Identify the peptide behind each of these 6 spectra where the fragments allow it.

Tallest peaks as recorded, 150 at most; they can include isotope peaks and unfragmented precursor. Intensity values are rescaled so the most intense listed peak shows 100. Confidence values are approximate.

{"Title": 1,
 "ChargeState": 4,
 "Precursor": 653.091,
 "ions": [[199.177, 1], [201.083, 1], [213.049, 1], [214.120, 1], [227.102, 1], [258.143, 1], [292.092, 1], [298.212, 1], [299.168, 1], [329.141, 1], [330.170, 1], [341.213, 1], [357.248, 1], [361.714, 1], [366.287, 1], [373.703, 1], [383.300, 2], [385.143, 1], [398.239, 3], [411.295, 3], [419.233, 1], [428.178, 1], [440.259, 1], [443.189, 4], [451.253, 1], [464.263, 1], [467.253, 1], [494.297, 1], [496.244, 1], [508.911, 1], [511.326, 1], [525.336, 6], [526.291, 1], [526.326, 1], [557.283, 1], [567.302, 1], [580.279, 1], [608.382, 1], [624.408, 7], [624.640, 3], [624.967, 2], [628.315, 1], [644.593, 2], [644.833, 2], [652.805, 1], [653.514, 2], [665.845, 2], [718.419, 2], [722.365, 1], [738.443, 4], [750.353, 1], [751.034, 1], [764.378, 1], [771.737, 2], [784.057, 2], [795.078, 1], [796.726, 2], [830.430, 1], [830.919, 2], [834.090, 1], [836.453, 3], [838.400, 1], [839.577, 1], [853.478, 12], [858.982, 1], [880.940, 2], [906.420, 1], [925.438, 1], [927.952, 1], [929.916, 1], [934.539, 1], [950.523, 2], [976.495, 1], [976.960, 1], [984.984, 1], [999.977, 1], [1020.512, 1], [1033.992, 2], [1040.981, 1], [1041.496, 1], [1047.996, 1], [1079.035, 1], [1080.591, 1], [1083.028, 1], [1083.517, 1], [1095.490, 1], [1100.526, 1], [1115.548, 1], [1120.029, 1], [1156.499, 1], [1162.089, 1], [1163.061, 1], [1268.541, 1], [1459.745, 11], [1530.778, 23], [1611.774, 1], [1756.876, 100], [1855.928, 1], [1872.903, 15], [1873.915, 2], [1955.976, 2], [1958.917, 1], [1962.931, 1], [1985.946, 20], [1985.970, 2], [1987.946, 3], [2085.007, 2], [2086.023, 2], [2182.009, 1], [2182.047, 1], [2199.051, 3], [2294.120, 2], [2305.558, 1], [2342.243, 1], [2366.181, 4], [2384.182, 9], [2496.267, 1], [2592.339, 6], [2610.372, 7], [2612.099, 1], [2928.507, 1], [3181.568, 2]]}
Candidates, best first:
- IIAINVNDPEAEK(+86.04)FHDIDDVKK (prob. 0.20)
- IIAINVNDPEAEKFHDIDDVK(+86.04)K (prob. 0.20)
- none of these (prob. 0.60)
The peaks do not settle the modification site.
What each peak is (top candidate): [(665.85, "y10 2+"), (1459.75, "y11"), (1530.78, "y12"), (1756.88, "y14"), (624.64, "y15 3+"), (1985.95, "y16"), (2085.01, "y17"), (2199.05, "y18"), (2496.27, "y21"), (298.21, "b3"), (411.30, "b4"), (525.34, "b5"), (624.41, "b6"), (738.44, "b7"), (853.48, "b8"), (950.52, "b9"), (357.25, "y3-NH3"), (927.95, "y15-NH3 2+"), (1033.99, "y17-H2O 2+"), (2182.05, "y18-NH3"), (2294.12, "y19-H2O"), (2366.18, "y20-NH3"), (836.45, "b8-NH3"), (880.94, "b15-NH3 2+"), (199.18, "a2"), (383.30, "a4"), (214.12, "internal-NV"), (227.10, "internal-PE"), (299.17, "internal-AIN"), (398.24, "internal-AINV"), (443.19, "internal-NVND"), (2086.02, "y17 isotope")]

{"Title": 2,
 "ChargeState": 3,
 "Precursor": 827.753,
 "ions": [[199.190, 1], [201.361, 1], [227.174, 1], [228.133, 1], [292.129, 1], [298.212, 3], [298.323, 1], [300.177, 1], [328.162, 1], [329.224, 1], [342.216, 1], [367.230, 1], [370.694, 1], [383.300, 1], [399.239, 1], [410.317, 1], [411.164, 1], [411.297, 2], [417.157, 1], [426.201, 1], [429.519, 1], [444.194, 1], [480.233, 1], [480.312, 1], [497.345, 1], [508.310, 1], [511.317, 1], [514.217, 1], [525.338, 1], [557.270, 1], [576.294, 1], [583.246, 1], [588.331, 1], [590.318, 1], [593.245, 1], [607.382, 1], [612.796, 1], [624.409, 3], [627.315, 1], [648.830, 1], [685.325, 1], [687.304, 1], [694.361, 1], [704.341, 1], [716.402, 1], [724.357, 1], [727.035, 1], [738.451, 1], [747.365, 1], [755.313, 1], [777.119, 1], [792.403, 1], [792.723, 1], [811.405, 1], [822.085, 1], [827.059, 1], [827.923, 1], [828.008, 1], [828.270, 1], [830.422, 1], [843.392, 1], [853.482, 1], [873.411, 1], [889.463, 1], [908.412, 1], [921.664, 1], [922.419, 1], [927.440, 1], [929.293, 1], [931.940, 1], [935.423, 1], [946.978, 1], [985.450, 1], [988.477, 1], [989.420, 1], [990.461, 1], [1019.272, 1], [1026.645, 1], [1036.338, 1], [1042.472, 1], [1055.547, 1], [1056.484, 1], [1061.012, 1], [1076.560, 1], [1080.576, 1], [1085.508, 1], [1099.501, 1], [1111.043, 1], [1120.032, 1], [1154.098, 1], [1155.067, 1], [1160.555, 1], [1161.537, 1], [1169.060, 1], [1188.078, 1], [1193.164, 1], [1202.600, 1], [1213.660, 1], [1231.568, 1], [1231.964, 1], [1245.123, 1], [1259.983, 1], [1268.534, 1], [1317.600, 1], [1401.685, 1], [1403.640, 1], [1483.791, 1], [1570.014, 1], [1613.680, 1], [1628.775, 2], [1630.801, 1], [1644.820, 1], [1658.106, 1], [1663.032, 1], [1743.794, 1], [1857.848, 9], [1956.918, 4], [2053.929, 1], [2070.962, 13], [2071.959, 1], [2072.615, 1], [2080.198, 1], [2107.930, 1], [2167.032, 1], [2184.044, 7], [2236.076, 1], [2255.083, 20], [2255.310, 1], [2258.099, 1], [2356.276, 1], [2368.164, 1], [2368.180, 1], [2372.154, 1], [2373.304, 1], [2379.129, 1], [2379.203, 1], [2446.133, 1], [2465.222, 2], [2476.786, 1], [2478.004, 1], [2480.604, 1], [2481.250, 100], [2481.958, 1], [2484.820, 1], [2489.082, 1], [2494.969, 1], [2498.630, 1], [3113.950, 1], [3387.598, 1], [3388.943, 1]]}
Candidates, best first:
- IIAINVNDPEAEK(+86.04)FHDIDDVK (prob. 0.35)
- none of these (prob. 0.65)
What each peak is: [(704.34, "y6"), (988.48, "y8"), (1202.60, "y9"), (1628.78, "y13"), (1743.79, "y14"), (1857.85, "y15"), (1956.92, "y16"), (2070.96, "y17"), (2184.04, "y18"), (2255.08, "y19"), (2368.16, "y20"), (227.17, "b2"), (298.21, "b3"), (411.30, "b4"), (525.34, "b5"), (624.41, "b6"), (738.45, "b7"), (853.48, "b8"), (889.46, "b15 2+"), (946.98, "b16 2+"), (2236.08, "b19"), (2053.93, "y17-NH3"), (2167.03, "y18-NH3"), (508.31, "b5-NH3"), (607.38, "b6-NH3"), (383.30, "a4"), (497.35, "a5"), (822.09, "precursor-NH3 3+"), (2481.25, "precursor"), (328.16, "internal-NVN"), (426.20, "internal-VNDP"), (2071.96, "y17 isotope")]

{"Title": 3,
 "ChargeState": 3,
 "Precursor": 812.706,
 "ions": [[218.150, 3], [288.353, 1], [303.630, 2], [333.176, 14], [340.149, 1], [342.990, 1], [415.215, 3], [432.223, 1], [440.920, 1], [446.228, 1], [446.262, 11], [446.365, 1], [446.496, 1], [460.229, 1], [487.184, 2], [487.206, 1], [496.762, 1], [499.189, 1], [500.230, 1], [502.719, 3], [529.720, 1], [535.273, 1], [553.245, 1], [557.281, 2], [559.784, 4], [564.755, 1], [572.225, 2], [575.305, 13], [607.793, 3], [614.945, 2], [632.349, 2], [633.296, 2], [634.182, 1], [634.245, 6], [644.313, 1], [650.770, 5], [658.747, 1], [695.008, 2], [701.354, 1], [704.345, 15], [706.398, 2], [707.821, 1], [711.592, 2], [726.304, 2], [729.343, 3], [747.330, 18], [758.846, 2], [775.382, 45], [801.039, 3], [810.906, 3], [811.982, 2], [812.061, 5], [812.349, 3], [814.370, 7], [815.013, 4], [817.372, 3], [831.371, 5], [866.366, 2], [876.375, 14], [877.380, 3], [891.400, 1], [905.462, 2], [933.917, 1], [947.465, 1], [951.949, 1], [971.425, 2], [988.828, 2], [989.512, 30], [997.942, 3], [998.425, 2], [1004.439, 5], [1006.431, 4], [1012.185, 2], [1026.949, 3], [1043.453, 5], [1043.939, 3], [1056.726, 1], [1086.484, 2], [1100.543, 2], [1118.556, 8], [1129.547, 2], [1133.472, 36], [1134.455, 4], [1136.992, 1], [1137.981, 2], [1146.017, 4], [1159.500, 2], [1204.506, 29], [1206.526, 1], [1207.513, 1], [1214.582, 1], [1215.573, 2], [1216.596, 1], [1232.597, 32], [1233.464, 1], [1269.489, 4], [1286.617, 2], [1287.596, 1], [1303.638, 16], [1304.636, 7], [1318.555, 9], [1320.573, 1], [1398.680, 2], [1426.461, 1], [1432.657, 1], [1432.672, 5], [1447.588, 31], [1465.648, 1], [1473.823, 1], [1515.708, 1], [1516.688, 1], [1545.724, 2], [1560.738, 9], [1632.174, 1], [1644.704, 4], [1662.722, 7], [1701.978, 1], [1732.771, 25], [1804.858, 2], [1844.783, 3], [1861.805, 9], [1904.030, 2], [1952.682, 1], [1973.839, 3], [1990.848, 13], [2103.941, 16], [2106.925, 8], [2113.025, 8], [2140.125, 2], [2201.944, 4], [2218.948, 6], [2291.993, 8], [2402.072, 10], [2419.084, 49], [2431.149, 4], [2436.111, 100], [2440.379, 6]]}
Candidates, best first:
- HMM(+15.99)AFIEQEANEK(+86.04)AEEIDAK (prob. 0.50)
- HM(+15.99)MAFIEQEANEK(+86.04)AEEIDAK (prob. 0.40)
The peaks do not settle the modification site.
What each peak is (top candidate): [(218.15, "y2"), (333.18, "y3"), (446.26, "y4"), (575.31, "y5"), (704.35, "y6"), (775.38, "y7"), (989.51, "y8"), (1118.56, "y9"), (559.78, "y9 2+"), (1232.60, "y10"), (1303.64, "y11"), (1432.67, "y12"), (1560.74, "y13"), (487.18, "b4"), (634.25, "b5"), (747.33, "b6"), (876.38, "b7"), (1004.44, "b8"), (502.72, "b8 2+"), (1133.47, "b9"), (1204.51, "b10"), (1318.56, "b11"), (1447.59, "b12"), (831.37, "b13 2+"), (1732.77, "b14"), (1861.81, "b15"), (1990.85, "b16"), (2103.94, "b17"), (2218.95, "b18"), (1100.54, "y9-H2O"), (1214.58, "y10-H2O"), (1215.57, "y10-NH3"), (607.79, "y10-H2O 2+"), (1286.62, "y11-NH3"), (650.77, "b11-H2O 2+"), (1644.70, "b13-NH3"), (1844.78, "b15-NH3"), (1973.84, "b16-NH3"), (1043.45, "b17-H2O 2+"), (2201.94, "b18-NH3"), (1136.99, "b19-NH3 2+"), (2436.11, "precursor"), (487.21, "internal-EEID"), (877.38, "b7 isotope"), (1304.64, "y11 isotope")]

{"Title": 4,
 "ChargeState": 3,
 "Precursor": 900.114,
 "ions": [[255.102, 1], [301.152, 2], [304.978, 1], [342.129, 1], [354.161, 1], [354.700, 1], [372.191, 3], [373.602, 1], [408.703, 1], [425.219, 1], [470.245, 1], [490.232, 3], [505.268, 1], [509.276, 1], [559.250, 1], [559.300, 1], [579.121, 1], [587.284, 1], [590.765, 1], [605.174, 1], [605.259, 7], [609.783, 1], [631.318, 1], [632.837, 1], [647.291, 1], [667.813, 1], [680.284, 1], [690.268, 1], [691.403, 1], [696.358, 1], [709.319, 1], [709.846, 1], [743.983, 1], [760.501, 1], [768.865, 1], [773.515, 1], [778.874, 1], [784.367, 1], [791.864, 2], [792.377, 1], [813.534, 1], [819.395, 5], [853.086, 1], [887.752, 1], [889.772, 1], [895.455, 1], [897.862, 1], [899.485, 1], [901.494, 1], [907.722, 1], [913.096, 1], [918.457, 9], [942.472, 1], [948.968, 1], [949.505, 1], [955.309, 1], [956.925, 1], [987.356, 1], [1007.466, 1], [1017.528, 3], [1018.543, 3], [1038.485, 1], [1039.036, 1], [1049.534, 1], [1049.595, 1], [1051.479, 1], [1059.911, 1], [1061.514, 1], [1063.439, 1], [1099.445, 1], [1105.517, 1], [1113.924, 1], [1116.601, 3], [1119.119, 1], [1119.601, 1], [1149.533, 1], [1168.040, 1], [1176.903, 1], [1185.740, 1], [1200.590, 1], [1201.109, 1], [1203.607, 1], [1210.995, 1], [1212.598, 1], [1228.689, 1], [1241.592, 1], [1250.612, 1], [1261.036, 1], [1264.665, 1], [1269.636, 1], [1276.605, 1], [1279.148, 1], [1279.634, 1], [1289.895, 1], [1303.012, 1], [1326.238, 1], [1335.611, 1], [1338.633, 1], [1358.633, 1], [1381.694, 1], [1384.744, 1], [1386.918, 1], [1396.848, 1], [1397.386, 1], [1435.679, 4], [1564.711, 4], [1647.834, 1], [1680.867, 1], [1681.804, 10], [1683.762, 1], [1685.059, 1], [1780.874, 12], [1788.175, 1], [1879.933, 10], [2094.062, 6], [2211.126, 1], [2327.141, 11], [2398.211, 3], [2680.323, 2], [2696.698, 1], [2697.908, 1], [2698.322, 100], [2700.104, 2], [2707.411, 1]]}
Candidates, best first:
- AAGTAPSGAHTEPWTFVVVK(+86.04)DPDMK (prob. 0.40)
- none of these (prob. 0.60)
What each peak is: [(490.23, "y4"), (605.26, "y5"), (819.40, "y6"), (918.46, "y7"), (1017.53, "y8"), (509.28, "y8 2+"), (1116.60, "y9"), (1647.83, "y13"), (2327.14, "y20"), (2398.21, "y21"), (301.15, "b4"), (372.19, "b5"), (1051.48, "b12"), (667.81, "b14 2+"), (1435.68, "b15"), (791.86, "b16 2+"), (1681.80, "b17"), (1780.87, "b18"), (1879.93, "b19"), (2094.06, "b20"), (1276.61, "b24 2+"), (1241.59, "y22-NH3 2+"), (1269.64, "y23-H2O 2+"), (709.32, "b15-H2O 2+"), (1564.71, "b16-H2O"), (1039.04, "b20-NH3 2+"), (2698.32, "precursor")]

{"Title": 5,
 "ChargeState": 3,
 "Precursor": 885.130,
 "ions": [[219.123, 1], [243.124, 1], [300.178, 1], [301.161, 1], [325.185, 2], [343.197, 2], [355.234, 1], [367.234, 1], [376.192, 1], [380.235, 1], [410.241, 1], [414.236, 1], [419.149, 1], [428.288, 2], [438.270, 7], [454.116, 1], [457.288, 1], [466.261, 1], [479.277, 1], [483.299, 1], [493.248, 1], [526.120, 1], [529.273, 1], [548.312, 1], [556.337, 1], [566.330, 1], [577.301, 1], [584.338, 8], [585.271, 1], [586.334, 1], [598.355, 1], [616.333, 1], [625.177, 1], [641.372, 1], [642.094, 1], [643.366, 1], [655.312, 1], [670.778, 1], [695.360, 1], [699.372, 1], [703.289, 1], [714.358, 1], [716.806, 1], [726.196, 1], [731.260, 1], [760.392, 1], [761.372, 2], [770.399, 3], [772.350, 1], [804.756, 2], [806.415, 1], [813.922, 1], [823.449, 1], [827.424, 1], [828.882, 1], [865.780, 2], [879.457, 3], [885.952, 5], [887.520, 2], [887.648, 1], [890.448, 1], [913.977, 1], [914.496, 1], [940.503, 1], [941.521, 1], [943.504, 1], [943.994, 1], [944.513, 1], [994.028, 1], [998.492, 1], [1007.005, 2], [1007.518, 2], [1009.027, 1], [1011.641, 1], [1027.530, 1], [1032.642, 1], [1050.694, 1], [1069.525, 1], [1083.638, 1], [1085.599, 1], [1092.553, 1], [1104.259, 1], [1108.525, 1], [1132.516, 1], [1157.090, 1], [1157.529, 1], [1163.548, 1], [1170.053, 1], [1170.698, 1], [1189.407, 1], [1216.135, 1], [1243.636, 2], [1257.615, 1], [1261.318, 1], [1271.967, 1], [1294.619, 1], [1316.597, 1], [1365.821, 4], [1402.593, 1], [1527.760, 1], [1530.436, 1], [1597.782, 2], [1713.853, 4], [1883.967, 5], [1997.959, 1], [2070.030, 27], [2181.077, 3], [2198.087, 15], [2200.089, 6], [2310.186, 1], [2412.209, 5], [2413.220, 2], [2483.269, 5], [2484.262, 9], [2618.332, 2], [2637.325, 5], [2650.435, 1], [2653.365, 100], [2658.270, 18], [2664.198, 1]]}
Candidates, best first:
- AVATLQGEGLSVTGIVC(+57.02)HVGK(+86.04)AEDR (prob. 0.80)
- none of these (prob. 0.20)
What each peak is: [(761.37, "y6"), (1157.53, "y9"), (1527.76, "y13"), (813.92, "y14 2+"), (1713.85, "y15"), (913.98, "y16 2+"), (1883.97, "y17"), (1007.01, "y18 2+"), (2070.03, "y19"), (2198.09, "y20"), (2412.21, "y22"), (2483.27, "y23"), (343.20, "b4"), (584.34, "b6"), (641.37, "b7"), (770.40, "b8"), (827.42, "b9"), (940.50, "b10"), (1027.53, "b11"), (998.49, "y18-NH3 2+"), (2181.08, "y20-NH3"), (325.19, "b4-H2O"), (438.27, "b5-H2O"), (566.33, "b6-H2O"), (879.46, "precursor-NH3 3+"), (2653.37, "precursor"), (414.24, "internal-ATLQ"), (2413.22, "y22 isotope"), (2484.26, "y23 isotope")]

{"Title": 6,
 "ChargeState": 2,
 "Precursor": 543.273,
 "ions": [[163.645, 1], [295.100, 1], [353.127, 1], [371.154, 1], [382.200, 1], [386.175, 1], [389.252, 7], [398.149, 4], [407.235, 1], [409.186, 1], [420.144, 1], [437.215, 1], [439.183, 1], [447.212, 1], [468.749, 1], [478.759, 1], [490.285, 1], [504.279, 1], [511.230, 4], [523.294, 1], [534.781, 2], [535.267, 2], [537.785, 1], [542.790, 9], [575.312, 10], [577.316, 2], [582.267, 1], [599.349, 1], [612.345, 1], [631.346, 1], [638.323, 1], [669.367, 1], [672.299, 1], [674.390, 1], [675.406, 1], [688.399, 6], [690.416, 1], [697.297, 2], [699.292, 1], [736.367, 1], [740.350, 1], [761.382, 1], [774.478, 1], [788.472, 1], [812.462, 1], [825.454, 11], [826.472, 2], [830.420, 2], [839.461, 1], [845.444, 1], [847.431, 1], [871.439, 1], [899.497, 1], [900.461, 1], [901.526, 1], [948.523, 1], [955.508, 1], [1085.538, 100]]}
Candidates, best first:
- MEHIADK(+86.04)R (prob. 0.90)
Modifications: hydroxyisobutyrylation on K7
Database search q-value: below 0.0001
What each peak is: [(389.25, "y2"), (504.28, "y3"), (575.31, "y4"), (688.40, "y5"), (825.45, "y6"), (398.15, "b3"), (511.23, "b4"), (582.27, "b5"), (697.30, "b6"), (468.75, "y7-H2O 2+"), (447.21, "b7-H2O 2+"), (1085.54, "precursor"), (437.22, "internal-HIAD")]

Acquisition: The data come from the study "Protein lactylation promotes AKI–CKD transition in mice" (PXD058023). This one is from Mus musculus. The digesting enzyme was trypsin. Analysis was carried out on timsTOF Pro. Peaks come from MaxQuant's processed lists, in which most multiply charged fragments are given as 1+.